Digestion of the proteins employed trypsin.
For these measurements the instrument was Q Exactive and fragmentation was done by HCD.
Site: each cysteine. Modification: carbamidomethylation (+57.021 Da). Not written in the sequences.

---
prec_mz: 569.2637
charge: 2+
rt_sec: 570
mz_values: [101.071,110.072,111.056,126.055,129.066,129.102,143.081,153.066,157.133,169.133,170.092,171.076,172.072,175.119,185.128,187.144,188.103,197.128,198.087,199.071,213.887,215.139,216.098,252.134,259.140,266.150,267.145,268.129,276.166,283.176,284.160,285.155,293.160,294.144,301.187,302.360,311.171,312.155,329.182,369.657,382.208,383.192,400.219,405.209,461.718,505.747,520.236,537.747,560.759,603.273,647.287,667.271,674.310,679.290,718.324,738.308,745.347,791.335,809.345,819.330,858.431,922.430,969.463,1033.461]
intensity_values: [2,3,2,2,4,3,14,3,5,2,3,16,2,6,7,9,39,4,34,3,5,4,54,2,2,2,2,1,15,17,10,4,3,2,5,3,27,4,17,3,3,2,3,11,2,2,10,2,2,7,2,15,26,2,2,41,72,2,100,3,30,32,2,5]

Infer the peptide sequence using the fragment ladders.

Given a precursor m/z of 569.2637 and a charge of 2+, the neutral mass equals 1136.513 Da.

Starting from water plus a proton (19.018), the y series reads from the C-terminus:
y1 175.119: +156.101 = R
y2 276.166: +101.047 = T
y3 405.209: +129.043 = E
y4 520.236: +115.027 = D
y5 667.271: +147.035 = M(+15.99)
y6 738.308: +71.037 = A
y7 809.345: +71.037 = A
y8 922.430: +113.085 = L/I
Final y -> MH+: 215.09 = perhaps N + T, or Q + S (order unknown)

Starting from a proton (1.007), the b series reads from the N-terminus:
b2 216.098: +215.091 = perhaps N + T, or Q + S (order unknown)
b3 329.182: +113.084 = L/I
b4 400.219: +71.037 = A

Reading, N- to C-terminus: <gap 215.091>LAAM[Oxidation]DETR (unresolved stretches are given as masses). Mass does not tell L from I, so L stands for either.

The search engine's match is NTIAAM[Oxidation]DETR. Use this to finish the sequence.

215.091: NT, 215.091 by calculation
Calculated mass 1136.513 Da; observed 1136.513 Da.

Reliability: 0.99
Labelled peaks:
y7 809.345
y7-64 745.347
b2 216.098
y6 738.308
a2 188.103
b2-18 198.087
y8 922.430
y8-64 858.431
b3-18 311.171
y6-64 674.310
b3 329.182
y5 667.271
y2 276.166
int. AA 143.081
y3 405.209
y4 520.236
int. TI-28 187.144
y5-64 603.273
int. IA 185.128
y1 175.119
int. IA-28 157.133
a3 301.187
int. TI-18 197.128
b3-17 312.155
int. TI 215.139
b4 400.219
y6^2+ 369.657
b4-18 382.208
b2-17 199.071
b4-17 383.192
y7-18 791.335
y8^2+ 461.718
y2-17 259.140